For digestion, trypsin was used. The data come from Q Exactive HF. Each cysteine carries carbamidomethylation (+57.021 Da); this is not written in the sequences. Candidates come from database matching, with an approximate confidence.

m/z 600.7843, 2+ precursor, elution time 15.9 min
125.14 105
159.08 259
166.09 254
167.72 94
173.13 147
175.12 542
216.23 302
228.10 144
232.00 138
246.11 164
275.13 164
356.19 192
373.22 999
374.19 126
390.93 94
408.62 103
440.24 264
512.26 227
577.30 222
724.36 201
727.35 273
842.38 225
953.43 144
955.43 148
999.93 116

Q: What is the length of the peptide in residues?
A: 11 amino acid residues.

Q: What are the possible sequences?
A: TGSLDTNHAER
Chance of being right: 99%

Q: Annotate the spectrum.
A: 175.12 [y1] | 727.35 [y6] | 159.08 [b2] | 512.26 [y4] | 842.38 [y7] | 246.11 [b3] | 228.10 [b3-H2O]

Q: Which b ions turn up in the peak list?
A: b2 and b3.